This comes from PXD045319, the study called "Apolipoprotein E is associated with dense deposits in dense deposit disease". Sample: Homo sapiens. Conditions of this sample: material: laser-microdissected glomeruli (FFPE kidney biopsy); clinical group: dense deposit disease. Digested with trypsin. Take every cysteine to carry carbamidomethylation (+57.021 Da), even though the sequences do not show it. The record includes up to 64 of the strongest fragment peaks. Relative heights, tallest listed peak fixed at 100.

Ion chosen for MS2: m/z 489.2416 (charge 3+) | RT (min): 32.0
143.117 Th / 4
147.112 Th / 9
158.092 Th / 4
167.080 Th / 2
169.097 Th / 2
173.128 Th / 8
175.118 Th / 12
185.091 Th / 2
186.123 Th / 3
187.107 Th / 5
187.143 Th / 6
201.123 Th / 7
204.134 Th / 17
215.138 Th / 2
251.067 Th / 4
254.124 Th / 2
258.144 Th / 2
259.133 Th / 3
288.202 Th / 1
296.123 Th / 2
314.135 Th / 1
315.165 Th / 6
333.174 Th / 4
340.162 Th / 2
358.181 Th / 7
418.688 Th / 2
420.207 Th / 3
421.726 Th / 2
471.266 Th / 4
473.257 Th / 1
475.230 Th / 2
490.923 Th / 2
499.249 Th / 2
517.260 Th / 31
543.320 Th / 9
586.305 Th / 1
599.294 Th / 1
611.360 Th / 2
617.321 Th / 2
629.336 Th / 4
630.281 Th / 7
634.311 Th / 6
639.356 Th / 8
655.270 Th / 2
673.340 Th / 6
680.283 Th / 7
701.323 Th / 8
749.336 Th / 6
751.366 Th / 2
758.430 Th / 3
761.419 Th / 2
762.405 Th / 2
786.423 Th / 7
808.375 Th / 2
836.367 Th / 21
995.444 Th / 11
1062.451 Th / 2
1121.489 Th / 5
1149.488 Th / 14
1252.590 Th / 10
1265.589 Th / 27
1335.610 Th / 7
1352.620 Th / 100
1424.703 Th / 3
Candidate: ISNRPAFM[+31.9898]PSEGK - 45%; or LSNRPAFM[+31.9898]PSEGK - 45%
Neutral mass: 1464.703 Da
Peak annotations, assuming the first:
147.112  y1+
204.134  y2+
333.174  y3+
420.207  y4+
517.260  y5+
259.133  y5++
680.283  y6+
995.444  y9+
1265.589  y11+
1352.620  y12+
201.123  b2+
315.165  b3+
471.266  b4+
639.356  b6+
786.423  b7+
475.230  b8++
186.123  y2-H2O+
187.107  y2-NH3+
499.249  y5-H2O+
173.128  a2+
611.360  a6+
758.430  a7+
167.080  int(PS-H2O)
169.097  int(PA)
185.091  int(PS)
296.123  int(PSE-H2O)
314.135  int(PSE)
358.181  int(SNR)